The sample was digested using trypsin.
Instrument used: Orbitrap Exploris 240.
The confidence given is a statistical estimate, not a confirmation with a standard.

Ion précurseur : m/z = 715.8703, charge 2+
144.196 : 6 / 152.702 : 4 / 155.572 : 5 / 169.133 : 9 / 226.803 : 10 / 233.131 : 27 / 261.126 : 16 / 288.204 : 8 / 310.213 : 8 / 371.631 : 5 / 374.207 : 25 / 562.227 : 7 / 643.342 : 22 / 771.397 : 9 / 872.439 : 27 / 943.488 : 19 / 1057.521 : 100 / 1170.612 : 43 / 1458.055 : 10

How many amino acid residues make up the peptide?
It contains 12 residues.

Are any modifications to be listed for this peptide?
Yes, the peptide bears oxidation on M1.

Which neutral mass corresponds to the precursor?
1429.726 Da, found by subtracting 1.00728 from the m/z and multiplying the difference by 2.

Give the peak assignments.
y2 +LR (288.204) | y5 +PEE (643.342) | y6 +Q (771.397) | y7 +T (872.439) | y8 +A (943.488) | y9 +N (1057.521) | y10 +I (1170.612) | b2 +M(ox)L (261.126) | b3 +I (374.207) | b3-CH4SO (310.213) | a2 (233.131)

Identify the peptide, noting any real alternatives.
1) M(ox)LINATQPEELR | 0.99

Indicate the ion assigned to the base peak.
The ion at m/z 1057.521 is y9, corresponding to the last 9 residues (NATQPEELR), charge 1+.

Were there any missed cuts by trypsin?
No, none.

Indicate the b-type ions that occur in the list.
b2 and b3.

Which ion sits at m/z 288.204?
The signal at m/z 288.204 is annotated y2: the last 2 residues (LR), charge 1+.